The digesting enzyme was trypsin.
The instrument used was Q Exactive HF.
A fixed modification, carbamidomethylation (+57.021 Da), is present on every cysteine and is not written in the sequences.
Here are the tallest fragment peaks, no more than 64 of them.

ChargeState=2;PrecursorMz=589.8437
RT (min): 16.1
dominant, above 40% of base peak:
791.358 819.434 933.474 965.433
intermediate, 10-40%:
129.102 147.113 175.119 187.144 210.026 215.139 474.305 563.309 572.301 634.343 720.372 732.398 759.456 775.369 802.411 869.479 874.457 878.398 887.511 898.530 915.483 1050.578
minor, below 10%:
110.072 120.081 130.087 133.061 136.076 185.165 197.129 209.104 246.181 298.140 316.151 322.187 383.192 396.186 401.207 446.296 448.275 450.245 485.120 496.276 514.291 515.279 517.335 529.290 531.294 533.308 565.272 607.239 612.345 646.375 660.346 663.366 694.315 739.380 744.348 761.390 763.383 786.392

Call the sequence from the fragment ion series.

Neutral precursor mass: 1177.673 Da, from m/z 589.8437 at charge 2+.

Here is the y series, read from the C-terminus and starting from water plus a proton (19.018):
y1 147.113: +128.095 = K
y2 246.181: +99.068 = V
y4 446.296: +200.115 = maybe L/I + S, or T + V; order not shown
y5 517.335: +71.039 = A
y6 646.375: +129.040 = E
y7 759.456: +113.081 = L/I
y8 887.511: +128.055 = Q
y9 1050.578: +163.067 = Y
Remainder from the last y ion to MH+: 128.10 = K

The steps fix KYQLEA<gap 200.115>VK, where a mass stands for residues that they leave open. L is written for L/I.

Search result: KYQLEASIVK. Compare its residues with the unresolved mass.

The gap of 200.115 is SI, calculated 200.116.
Total: 1177.671 Da calculated, 1177.673 Da from the precursor.

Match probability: 99%
Peak labels: 129.102 y1-H2O; 130.087 y1-NH3; 136.076 Y immonium; 147.113 y1; 246.181 y2; 446.296 y4; 517.335 y5; 533.308 b4; 646.375 y6; 759.456 y7; 802.411 b7-H2O; 887.511 y8; 915.483 b8-H2O; 1050.578 y9
Probably mixed in: TLSSPEDQFR [z=2] - 175.119 y1; 215.139 b2; 322.187 y2; 450.245 y3; 565.272 y4; 694.315 y5; 878.398 y7; 965.433 y8